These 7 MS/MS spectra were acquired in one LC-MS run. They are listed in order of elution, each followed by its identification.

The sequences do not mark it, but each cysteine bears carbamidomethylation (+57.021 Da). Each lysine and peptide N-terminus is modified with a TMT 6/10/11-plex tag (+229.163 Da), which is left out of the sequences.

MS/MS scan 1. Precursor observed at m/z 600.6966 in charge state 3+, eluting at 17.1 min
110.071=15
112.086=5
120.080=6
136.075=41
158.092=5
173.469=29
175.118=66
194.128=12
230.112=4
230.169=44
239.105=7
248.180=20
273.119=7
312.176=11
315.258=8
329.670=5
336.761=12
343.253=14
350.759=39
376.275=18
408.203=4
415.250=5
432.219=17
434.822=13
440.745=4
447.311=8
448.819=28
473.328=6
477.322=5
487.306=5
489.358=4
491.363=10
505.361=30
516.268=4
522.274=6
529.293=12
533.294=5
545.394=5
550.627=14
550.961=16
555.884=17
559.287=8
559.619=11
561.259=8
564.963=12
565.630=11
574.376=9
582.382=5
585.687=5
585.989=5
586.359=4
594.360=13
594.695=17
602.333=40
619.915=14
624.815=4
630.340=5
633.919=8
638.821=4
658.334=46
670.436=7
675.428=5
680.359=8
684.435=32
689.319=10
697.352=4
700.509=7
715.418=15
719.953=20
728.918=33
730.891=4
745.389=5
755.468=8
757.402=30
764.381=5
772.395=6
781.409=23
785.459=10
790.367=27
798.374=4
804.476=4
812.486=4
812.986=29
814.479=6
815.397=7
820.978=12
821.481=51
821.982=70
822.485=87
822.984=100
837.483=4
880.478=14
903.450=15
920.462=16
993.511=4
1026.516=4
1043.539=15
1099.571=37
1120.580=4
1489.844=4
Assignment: IKPVLTQEAADR via the M+1 peak, confident, 99%
Chemical formula: C74[13C]8H141N19[15N]2O23; Share of listed intensity explained: 36%; Order taken from the database: P3-V4
Labelled peaks: imm(R-NH3) = 112.086 | y1-NH3+ = 158.092 | y1+ = 175.118 | whole tag = 230.169 | y2-NH3+ = 273.119 | a1+ = 315.258 | b1+ = 343.253 | b2++ = 350.759 | y4+ = 432.219 | b4++ = 448.819 | b5++ = 505.361 | b6++ = 555.884 | y5+ = 561.259 | precursor-H2O+++ = 594.360 | precursor-H2O+++ isotope = 594.695 | b7++ = 619.915 | b8-H2O++ = 675.428 | b8++ = 684.435 | y6+ = 689.319 | b2+ = 700.509 | b9++ = 719.953 | y11++ = 728.918 | b10++ = 755.468 | y7+ = 790.367 | b11-NH3++ = 804.476 | b11++ = 812.986 | y8+ = 903.450 | y10+ = 1099.571

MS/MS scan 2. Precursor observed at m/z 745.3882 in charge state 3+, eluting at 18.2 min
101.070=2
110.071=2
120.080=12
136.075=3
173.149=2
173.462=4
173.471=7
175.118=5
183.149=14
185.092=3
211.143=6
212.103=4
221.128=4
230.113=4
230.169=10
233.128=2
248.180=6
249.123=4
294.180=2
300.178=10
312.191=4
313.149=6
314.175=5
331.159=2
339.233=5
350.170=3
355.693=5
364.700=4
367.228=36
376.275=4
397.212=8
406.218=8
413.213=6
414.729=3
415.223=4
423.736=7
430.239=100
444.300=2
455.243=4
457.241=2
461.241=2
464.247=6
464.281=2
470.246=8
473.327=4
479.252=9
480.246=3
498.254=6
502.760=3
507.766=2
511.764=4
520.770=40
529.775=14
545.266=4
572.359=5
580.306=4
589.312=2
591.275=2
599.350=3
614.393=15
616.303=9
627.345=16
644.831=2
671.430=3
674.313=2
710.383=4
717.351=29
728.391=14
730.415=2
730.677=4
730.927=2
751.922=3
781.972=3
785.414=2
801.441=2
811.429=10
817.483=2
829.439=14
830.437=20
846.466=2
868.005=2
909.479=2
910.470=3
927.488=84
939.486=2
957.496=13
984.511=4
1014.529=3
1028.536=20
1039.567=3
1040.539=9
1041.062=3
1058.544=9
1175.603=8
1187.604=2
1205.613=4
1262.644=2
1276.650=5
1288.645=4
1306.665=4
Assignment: HPYTTQTFTPLTADPSAR via the M+1 peak, confident, 99%
Chemical formula: C97[13C]4H154N25[15N]O31; Share of listed intensity explained: 82%; Order taken from the database: P15-A17
Labelled peaks: imm(Q) = 101.070 | imm(H) = 110.071 | imm(F) = 120.080 | imm(Y) = 136.075 | y1+ = 175.118 | PL-CO internal = 183.149 | PS internal = 185.092 | PL internal = 211.143 | TQ-H2O internal = 212.103 | TF-CO internal = 221.128 | TQ internal = 230.113 | whole tag = 230.169 | TF internal = 249.123 | TPL-H2O internal = 294.180 | TPL internal = 312.191 | TTQ-H2O internal = 313.149 | b3++ = 314.175 | TTQ internal = 331.159 | a1+ = 339.233 | y7-H2O++ = 350.170 | b4-H2O++ = 355.693 | b4++ = 364.700 | b1+ = 367.228 | b5-H2O++ = 406.218 | y4-NH3+ = 413.213 | b5++ = 415.223 | y4+ = 430.239 | y9-H2O++ = 455.243 | y9++ = 464.247 | b2+ = 464.281 | b6-H2O++ = 470.246 | b6++ = 479.252 | PLTAD internal = 498.254 | b7-H2O++ = 520.770 | b7++ = 529.775 | y5+ = 545.266 | PYTTQ internal = 591.275 | a3+ = 599.350 | y6+ = 616.303 | b3+ = 627.345 | b9-H2O++ = 644.831 | b4-H2O+ = 710.383 | y7+ = 717.351 | b4+ = 728.391 | a5+ = 801.441 | b5-H2O+ = 811.429 | b5+ = 829.439 | y8+ = 830.437 | y9-H2O+ = 909.479 | y9+ = 927.488 | b6-H2O+ = 939.486 | b6+ = 957.496 | y10+ = 1028.536 | b7-H2O+ = 1040.539 | b7+ = 1058.544 | y11+ = 1175.603 | b8-H2O+ = 1187.604 | b8+ = 1205.613 | y12+ = 1276.650 | b9-H2O+ = 1288.645 | b9+ = 1306.665

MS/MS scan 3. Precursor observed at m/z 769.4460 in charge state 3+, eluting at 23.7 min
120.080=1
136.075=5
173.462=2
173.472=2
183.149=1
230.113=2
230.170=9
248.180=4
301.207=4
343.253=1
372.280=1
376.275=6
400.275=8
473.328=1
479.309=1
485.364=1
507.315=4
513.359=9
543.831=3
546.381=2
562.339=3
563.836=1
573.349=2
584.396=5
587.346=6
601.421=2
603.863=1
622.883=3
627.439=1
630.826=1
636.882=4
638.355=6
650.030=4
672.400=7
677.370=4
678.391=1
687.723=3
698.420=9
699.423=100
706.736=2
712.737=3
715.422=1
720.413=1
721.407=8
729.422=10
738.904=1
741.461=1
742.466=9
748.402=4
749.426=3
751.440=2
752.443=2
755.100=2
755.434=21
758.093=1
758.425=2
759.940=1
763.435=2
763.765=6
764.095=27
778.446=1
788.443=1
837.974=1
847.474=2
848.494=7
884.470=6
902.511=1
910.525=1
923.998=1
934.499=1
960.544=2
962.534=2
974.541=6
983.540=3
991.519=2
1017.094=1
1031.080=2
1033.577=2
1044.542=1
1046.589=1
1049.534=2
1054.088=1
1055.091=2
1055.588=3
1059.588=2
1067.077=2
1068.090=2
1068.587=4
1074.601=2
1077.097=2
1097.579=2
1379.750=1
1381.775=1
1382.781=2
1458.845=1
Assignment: QKELESVANPIMMK via the M+1 peak, confident, 99%
Chemical formula: C93[13C]12H180N21[15N]3O28S2; Share of listed intensity explained: 19%; Order taken from the database: Q1-L4
Labelled peaks: whole tag = 230.170 | y1+ = 376.275 | b4++ = 479.309 | y2+ = 507.315 | b5++ = 543.831 | b6++ = 587.346 | b7++ = 636.882 | y3+ = 638.355 | b8++ = 672.400 | b9-H2O++ = 720.413 | b9++ = 729.422 | y4+ = 751.440 | y4+ isotope = 752.443 | precursor-NH3+++ = 763.435 | precursor-NH3+++ isotope = 763.765 | y5+ = 848.494 | y6+ = 962.534 | y7+ = 1033.577

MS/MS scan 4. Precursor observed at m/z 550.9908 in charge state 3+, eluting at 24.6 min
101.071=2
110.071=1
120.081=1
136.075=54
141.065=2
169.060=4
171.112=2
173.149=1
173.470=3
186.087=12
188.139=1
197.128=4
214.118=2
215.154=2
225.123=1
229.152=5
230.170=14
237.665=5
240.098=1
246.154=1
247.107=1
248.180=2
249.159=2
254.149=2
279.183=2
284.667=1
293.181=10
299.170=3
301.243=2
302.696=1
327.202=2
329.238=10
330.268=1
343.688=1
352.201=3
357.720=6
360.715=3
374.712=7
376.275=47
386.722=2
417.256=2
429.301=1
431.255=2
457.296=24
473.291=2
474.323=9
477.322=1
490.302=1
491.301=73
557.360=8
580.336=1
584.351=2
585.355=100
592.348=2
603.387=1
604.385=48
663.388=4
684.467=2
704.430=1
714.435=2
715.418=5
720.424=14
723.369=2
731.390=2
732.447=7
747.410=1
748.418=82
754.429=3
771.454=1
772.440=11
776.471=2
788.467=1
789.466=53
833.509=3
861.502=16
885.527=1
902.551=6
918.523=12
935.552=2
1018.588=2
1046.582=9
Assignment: VQQYIGQLDK via the M+1 peak, confident, 99%
Chemical formula: C69[13C]8H126N16[15N]2O21; Share of listed intensity explained: 85%; Order taken from the database: none
Labelled peaks: imm(Q) = 101.071 | imm(Y) = 136.075 | IG internal = 171.112 | GQ internal = 186.087 | whole tag = 230.170 | y2++ = 246.154 | IGQ internal = 299.170 | a1+ = 301.243 | y3++ = 302.696 | b1+ = 329.238 | y4-H2O++ = 357.720 | y1+ = 376.275 | y5-NH3++ = 386.722 | a2+ = 429.301 | b2+ = 457.296 | y2-H2O+ = 473.291 | y2+ = 491.301 | a3+ = 557.360 | b3+ = 585.355 | y3+ = 604.385 | y4-H2O+ = 714.435 | y4-NH3+ = 715.418 | a4+ = 720.424 | b4-NH3+ = 731.390 | y4+ = 732.447 | b4+ = 748.418 | y5-H2O+ = 771.454 | y5-NH3+ = 772.440 | y5+ = 789.466 | a5+ = 833.509 | b5+ = 861.502 | y6-NH3+ = 885.527 | y6+ = 902.551 | b6+ = 918.523 | a7+ = 1018.588 | b7+ = 1046.582

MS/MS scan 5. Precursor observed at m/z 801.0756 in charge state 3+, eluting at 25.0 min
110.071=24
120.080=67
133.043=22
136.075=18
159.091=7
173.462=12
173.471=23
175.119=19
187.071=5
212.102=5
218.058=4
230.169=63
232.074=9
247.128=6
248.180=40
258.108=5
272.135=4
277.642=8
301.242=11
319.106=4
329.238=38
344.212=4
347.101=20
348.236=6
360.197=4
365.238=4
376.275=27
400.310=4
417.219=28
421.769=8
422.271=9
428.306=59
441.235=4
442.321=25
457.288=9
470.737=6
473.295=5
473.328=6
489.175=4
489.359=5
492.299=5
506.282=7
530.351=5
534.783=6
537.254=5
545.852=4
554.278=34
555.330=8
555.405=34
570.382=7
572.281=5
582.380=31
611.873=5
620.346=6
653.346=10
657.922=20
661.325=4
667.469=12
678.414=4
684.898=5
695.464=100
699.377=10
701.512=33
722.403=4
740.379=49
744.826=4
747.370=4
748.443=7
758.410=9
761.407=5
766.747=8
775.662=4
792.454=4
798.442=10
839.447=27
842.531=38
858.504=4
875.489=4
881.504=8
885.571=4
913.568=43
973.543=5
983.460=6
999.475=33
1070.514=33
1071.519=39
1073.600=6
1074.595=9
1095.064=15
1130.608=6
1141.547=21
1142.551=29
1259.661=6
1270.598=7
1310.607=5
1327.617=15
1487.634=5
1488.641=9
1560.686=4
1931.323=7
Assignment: VVPGLFACGEAACVSVHGANR via the M+1 peak, confident, 99%
Chemical formula: C100[13C]4H167N30[15N]O30S2; Share of listed intensity explained: 64%; Order taken from the database: P3-G4, A19-N20
Labelled peaks: imm(H) = 110.071 | imm(F) = 120.080 | imm(C(cam)) = 133.043 | y1+ = 175.119 | GE internal = 187.071 | CG internal = 218.058 | whole tag = 230.169 | AC internal = 232.074 | GEA internal = 258.108 | y2-NH3+ = 272.135 | y5++ = 277.642 | a1+ = 301.242 | b1+ = 329.238 | CGE internal = 347.101 | y3+ = 360.197 | a2+ = 400.310 | y4+ = 417.219 | b2+ = 428.306 | y5-NH3+ = 537.254 | y5+ = 554.278 | b4+ = 582.380 | y6+ = 653.346 | a5+ = 667.469 | b5+ = 695.464 | y7+ = 740.379 | y8+ = 839.447 | b6+ = 842.531 | a7+ = 885.571 | b7+ = 913.568 | y9+ = 999.475 | y10+ = 1070.514 | y10+ isotope = 1071.519 | b8+ = 1073.600 | b8+ isotope = 1074.595 | y11+ = 1141.547 | y11+ isotope = 1142.551 | b10+ = 1259.661 | y12+ = 1270.598 | y13+ = 1327.617 | y14+ = 1487.634 | y14+ isotope = 1488.641

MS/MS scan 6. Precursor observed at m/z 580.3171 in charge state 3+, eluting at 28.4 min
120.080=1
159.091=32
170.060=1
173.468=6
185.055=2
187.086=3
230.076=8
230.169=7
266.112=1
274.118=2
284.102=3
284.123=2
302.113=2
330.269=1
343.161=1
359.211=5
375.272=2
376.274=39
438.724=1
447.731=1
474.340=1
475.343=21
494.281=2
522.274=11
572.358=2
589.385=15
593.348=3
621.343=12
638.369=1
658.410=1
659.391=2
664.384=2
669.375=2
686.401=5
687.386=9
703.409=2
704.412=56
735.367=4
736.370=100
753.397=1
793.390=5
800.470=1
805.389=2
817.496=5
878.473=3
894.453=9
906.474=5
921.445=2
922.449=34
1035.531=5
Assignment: EYVDWLN[+0.9840]NVK, confident, 98%
Chemical formula: C75[13C]8H125N15[15N]2O23; Share of listed intensity explained: 87%; Order taken from the database: none
Labelled peaks: imm(W) = 159.091 | N[+0.9840]N internal = 230.076 | whole tag = 230.169 | DW-CO internal = 274.118 | DW internal = 302.113 | LN[+0.9840]N internal = 343.161 | b1+ = 359.211 | y1+ = 376.274 | y2+ = 475.343 | a2+ = 494.281 | b2+ = 522.274 | y3-NH3+ = 572.358 | y3+ = 589.385 | a3+ = 593.348 | b3+ = 621.343 | y4-H2O+ = 686.401 | y4-NH3+ = 687.386 | y4+ = 704.412 | b4+ = 736.370 | y5-NH3+ = 800.470 | y5+ = 817.496 | a5+ = 894.453 | b5+ = 922.449 | b6+ = 1035.531

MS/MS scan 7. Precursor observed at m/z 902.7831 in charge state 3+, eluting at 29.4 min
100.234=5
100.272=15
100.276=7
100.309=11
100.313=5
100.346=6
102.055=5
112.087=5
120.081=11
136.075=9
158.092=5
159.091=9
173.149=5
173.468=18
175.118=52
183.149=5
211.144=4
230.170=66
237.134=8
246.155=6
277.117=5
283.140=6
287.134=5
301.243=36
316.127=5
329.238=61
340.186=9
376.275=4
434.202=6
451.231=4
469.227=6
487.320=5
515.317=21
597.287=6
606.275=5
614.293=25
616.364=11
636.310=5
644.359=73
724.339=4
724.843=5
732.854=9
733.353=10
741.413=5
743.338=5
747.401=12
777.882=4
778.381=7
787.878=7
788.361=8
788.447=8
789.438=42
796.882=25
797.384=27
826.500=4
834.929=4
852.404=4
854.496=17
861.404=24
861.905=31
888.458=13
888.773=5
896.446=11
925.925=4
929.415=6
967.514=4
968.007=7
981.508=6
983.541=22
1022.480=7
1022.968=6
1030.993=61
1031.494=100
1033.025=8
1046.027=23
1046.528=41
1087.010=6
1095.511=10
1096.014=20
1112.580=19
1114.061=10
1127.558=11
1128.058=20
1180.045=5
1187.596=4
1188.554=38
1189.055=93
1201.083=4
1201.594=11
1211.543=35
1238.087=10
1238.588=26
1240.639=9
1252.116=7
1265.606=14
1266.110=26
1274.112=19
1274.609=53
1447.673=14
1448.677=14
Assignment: VWEPLEEQPRPGQWEYFER via the M+2 peak, confident, 99%
Chemical formula: C123[13C]4H179N30[15N]O35; Share of listed intensity explained: 80%; Order taken from the database: P9-R10, P11-Q13
Labelled peaks: imm(E) = 102.055 | imm(R-NH3) = 112.087 | imm(F) = 120.081 | imm(Y) = 136.075 | y1-NH3+ = 158.092 | imm(W) = 159.091 | y1+ = 175.118 | PL-CO internal = 183.149 | PL internal = 211.144 | whole tag = 230.170 | FE internal = 277.117 | PGQ internal = 283.140 | y2-NH3+ = 287.134 | a1+ = 301.243 | WE internal = 316.127 | b1+ = 329.238 | EPL internal = 340.186 | y3-NH3+ = 434.202 | y3+ = 451.231 | EPLE internal = 469.227 | a2+ = 487.320 | b2+ = 515.317 | PLEEQ internal = 597.287 | y9++ = 606.275 | y4+ = 614.293 | a3+ = 616.364 | b3+ = 644.359 | y11-NH3++ = 724.339 | y11-NH3++ isotope = 724.843 | y11++ = 732.854 | y11++ isotope = 733.353 | b4+ = 741.413 | y5+ = 743.338 | b10++ = 747.401 | y12-H2O++ = 787.878 | y12++ = 796.882 | y12++ isotope = 797.384 | a5+ = 826.500 | y13-H2O++ = 852.404 | b5+ = 854.496 | y13++ = 861.404 | y13++ isotope = 861.905 | b13++ = 888.458 | precursor-NH3+++ = 896.446 | y14++ = 925.925 | y6+ = 929.415 | b14++ = 981.508 | b6+ = 983.541 | y16-NH3++ = 1022.480 | y16++ = 1030.993 | y16++ isotope = 1031.494 | b15++ = 1046.027 | b15++ isotope = 1046.528 | y17-NH3++ = 1087.010 | y17++ = 1095.511 | y17++ isotope = 1096.014 | b7+ = 1112.580 | b16++ = 1127.558 | b16++ isotope = 1128.058 | y18-NH3++ = 1180.045 | y18++ = 1188.554 | y18++ isotope = 1189.055 | b17++ = 1201.083 | b17++ isotope = 1201.594 | y9+ = 1211.543 | b8+ = 1240.639 | b18++ = 1265.606 | b18++ isotope = 1266.110 | y11-NH3+ = 1447.673 | y11-NH3+ isotope = 1448.677

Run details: Species: Thermochaetoides thermophila. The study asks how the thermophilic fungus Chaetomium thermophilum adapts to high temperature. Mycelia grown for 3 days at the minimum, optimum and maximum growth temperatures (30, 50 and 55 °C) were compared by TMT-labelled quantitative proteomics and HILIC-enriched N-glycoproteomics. Proteolytic enzyme: trypsin. Data were collected with HCD fragmentation on Q Exactive Plus.